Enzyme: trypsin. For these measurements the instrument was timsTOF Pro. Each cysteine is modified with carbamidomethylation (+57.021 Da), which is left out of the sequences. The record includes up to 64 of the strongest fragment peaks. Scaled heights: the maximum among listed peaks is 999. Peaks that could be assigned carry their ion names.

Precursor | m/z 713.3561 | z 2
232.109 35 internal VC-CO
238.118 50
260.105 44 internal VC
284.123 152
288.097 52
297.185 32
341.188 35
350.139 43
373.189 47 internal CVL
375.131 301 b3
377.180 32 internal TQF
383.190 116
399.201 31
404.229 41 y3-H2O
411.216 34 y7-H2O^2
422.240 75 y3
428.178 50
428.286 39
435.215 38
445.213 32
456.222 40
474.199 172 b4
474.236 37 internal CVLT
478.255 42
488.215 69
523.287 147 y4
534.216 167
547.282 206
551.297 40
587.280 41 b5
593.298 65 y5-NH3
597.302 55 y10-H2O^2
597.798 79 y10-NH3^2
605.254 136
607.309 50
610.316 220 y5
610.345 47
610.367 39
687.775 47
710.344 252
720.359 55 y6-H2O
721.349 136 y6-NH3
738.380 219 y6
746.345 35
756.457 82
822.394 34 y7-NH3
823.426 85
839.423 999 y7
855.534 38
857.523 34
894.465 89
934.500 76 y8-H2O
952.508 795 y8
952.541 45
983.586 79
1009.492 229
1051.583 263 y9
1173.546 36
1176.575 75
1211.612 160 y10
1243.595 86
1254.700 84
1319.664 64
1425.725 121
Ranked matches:
  DVCVLTQSTQFK | 99%
Calculated mass: 1424.6970 Da
Precursor error: +0.5 ppm
Backbone bonds with an ion: 8 of 11
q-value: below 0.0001
Order taken from the database: D1-V2, Q10-K12